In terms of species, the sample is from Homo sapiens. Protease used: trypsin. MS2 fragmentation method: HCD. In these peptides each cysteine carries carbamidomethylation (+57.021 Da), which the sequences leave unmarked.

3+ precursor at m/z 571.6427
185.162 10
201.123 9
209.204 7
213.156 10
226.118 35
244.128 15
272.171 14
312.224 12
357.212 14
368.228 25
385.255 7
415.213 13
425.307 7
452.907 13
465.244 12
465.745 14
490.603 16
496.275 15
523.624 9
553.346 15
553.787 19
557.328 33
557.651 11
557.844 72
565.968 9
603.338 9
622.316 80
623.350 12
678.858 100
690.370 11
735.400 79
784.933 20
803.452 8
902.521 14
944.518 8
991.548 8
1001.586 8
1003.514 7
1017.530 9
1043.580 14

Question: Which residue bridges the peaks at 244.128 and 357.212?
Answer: Between the peaks lies a gap of 113.084, matching leucine or isoleucine (L/I), for which the residue mass is 113.084.

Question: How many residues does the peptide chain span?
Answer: 14 residues in total.

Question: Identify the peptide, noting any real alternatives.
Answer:
  [+43.0058]-TVIIHDRPDITHPR, very strong

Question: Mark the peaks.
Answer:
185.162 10 none
201.123 9 none
209.204 7 none
213.156 10 none
226.118 35 b2-H2O
244.128 15 b2
272.171 14 y2
312.224 12 none
357.212 14 b3
368.228 25 none
385.255 7 none
415.213 13 none
425.307 7 none
452.907 13 y11+++
465.244 12 none
465.745 14 none
490.603 16 y12+++
496.275 15 y8++
523.624 9 y13+++
553.346 15 none
553.787 19 y9++
557.328 33 none
557.651 11 none
557.844 72 none
565.968 9 precursor-NH3+++
603.338 9 none
622.316 80 y10++
623.350 12 none
678.858 100 y11++
690.370 11 none
735.400 79 y12++
784.933 20 y13++
803.452 8 none
902.521 14 none
944.518 8 none
991.548 8 y8
1001.586 8 none
1003.514 7 none
1017.530 9 none
1043.580 14 none